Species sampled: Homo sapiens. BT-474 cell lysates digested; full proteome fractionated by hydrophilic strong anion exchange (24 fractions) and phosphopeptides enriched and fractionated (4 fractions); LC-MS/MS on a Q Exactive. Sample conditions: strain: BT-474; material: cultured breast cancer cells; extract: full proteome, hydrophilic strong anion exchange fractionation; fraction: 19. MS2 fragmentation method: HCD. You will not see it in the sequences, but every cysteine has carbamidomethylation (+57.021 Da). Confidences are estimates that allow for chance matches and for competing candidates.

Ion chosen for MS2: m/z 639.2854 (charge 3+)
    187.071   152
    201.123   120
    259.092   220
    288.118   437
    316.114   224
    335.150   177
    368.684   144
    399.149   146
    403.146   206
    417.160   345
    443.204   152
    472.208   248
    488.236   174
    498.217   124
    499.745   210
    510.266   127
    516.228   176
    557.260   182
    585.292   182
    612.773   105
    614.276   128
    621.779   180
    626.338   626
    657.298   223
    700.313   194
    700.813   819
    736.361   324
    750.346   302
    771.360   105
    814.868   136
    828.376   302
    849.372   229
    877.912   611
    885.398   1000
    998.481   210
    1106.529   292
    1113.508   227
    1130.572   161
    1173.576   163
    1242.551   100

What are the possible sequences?
TGEEVSAEDLGGADLHCR 99%

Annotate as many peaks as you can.
internal-GE = 187.071, internal-EE = 259.092, b3 = 288.118, internal-GEE = 316.114, y2 = 335.150, b4-H2O = 399.149, internal-SAED = 403.146, b4 = 417.160, y8++ = 443.204, y3 = 472.208, a5 = 488.236, b5-H2O = 498.217, y9++ = 499.745, b5 = 516.228, y10++ = 557.260, y4 = 585.292, y11-H2O++ = 612.773, y11++ = 621.779, y12++ = 657.298, y5 = 700.313, y13++ = 700.813, y14++ = 750.346, y6 = 771.360, y15++ = 814.868, y7 = 828.376, y8 = 885.398, y9 = 998.481, y10 = 1113.508, y11 = 1242.551

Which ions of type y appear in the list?
y2, y3, y4, y5, y6, y7, y8, y9, y10, y11, y12, y13, y14 and y15.